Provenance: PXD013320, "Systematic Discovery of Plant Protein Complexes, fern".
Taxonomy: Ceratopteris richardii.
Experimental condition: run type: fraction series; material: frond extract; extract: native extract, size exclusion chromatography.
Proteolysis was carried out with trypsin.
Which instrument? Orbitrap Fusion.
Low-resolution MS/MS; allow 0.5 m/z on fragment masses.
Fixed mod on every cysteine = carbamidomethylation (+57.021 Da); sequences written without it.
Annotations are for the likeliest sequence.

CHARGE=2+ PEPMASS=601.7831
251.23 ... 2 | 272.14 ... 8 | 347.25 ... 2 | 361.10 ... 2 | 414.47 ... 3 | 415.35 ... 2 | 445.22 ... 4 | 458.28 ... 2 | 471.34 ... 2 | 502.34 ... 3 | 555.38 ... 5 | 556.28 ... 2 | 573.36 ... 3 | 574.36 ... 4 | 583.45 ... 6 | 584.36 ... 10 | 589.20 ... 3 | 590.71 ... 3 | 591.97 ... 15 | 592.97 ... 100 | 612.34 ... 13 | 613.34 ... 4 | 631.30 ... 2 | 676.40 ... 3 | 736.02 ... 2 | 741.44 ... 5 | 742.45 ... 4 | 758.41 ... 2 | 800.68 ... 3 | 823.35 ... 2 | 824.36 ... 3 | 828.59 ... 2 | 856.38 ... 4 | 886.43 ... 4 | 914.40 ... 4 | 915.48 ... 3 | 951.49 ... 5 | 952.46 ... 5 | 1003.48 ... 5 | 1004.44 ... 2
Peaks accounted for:
  272.14 y2 +PR
  458.28 y3 +W
  555.38 y4 +P
  612.34 y5 +G
  741.44 y6 +E
  856.38 y7 +D
  1003.48 y8 +F
  502.34 y8^2
  347.25 b3 +QAF
  445.22 b4-NH3
  573.36 b5-H2O
  631.30 b6-NH3
  914.40 b8-NH3
  592.97 p-H2O^2
  556.28 y4+i
  613.34 y5+i
  915.48 b8-NH3+i
  1004.44 y8+i
Likeliest peptide: QAFDEGPWPR
Reliability: 99%
Modifications: none | Molecular formula: C55H75N15O16 | Calculated monoisotopic mass: 1201.5516 Da | Precursor error: +0.0 ppm | Cleavages seen: 7 of 9 | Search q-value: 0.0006 | Neutral mass: 1201.552 Da | Residues the ladder does not order: Q1-A2, P9-R10